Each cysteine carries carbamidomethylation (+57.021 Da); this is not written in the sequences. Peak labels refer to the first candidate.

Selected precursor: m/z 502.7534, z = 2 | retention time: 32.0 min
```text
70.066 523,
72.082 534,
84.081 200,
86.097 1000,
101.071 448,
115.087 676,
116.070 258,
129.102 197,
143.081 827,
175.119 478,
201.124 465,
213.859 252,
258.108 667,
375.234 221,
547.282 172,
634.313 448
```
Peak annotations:
175.119	y1 +R
375.234	y3 +LS
547.282	y5 +GD
634.313	y6 +S
143.081	b2 +AA
258.108	b3 +D
115.087	a2
201.124	int(IS)
86.097	imm(L/I)
Candidates, best first:
1. AADISGDLSR [very strong]
Elemental formula: C40H69N13O17
Precursor mass error: -1.2 ppm
Intensity explained: 67%
Bonds covered: 6 of 9
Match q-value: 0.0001
Neutral mass: 1003.492 Da
Order not shown by the fragments: G6-D7, L8-S9

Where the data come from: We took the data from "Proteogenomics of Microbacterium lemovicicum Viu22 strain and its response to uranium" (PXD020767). The origin of the sample is Microbacterium sp. LEw-1055. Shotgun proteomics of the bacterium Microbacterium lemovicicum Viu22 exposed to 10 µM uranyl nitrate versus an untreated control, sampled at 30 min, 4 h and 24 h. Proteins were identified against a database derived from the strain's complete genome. Experimental condition: strain: Viu22. The peptides come from proteins digested with trypsin. The peptides were measured on Q Exactive HF.